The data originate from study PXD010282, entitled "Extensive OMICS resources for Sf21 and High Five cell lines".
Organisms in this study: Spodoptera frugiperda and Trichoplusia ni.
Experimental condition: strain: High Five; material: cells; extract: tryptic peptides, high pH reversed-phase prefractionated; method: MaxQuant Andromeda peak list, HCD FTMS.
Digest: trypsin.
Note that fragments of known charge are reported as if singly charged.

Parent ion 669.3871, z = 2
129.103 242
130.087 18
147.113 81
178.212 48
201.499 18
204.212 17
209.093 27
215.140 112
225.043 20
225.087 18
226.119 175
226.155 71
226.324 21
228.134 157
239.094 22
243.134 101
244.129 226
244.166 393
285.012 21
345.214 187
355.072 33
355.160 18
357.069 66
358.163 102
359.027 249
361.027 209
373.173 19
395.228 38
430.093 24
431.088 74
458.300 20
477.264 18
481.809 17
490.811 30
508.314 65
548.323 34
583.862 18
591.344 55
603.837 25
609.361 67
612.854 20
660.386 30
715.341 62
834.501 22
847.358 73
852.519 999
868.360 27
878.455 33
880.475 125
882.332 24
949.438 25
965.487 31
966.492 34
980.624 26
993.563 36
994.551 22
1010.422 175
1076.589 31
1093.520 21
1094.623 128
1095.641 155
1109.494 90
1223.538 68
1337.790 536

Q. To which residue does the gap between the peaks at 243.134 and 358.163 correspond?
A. The gap equals 115.029 and corresponds to aspartate (D), which has a residue mass of 115.027.

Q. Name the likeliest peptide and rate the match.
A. {"LEDKPSPIITPK": 0.99}

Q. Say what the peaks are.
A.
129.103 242 y1-H2O
130.087 18 y1-NH3
147.113 81 y1
178.212 48 ?
201.499 18 ?
204.212 17 ?
209.093 27 ?
215.140 112 a2
225.043 20 ?
225.087 18 ?
226.119 175 ?
226.155 71 y2-H2O
226.324 21 ?
228.134 157 ?
239.094 22 ?
243.134 101 b2
244.129 226 int. DK
244.166 393 y2
285.012 21 ?
345.214 187 y3
355.072 33 ?
355.160 18 int. EDK-H2O
357.069 66 ?
358.163 102 b3
359.027 249 ?
361.027 209 ?
373.173 19 int. EDK
395.228 38 int. PSPI
430.093 24 ?
431.088 74 ?
458.300 20 y4
477.264 18 ?
481.809 17 y9-H2O(2+)
490.811 30 y9(2+)
508.314 65 int. PSPII
548.323 34 y10(2+)
583.862 18 ?
591.344 55 ?
603.837 25 y11-H2O(2+)
609.361 67 int. PSPIIT
612.854 20 y11(2+)
660.386 30 precursor-H2O(2+)
715.341 62 ?
834.501 22 y8-H2O
847.358 73 ?
852.519 999 y8
868.360 27 ?
878.455 33 ?
880.475 125 b8
882.332 24 ?
949.438 25 ?
965.487 31 ?
966.492 34 ?
980.624 26 y9
993.563 36 b9
994.551 22 ?
1010.422 175 ?
1076.589 31 b10-H2O
1093.520 21 ?
1094.623 128 b10
1095.641 155 y10
1109.494 90 ?
1223.538 68 ?
1337.790 536 ?

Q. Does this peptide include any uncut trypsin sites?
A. No.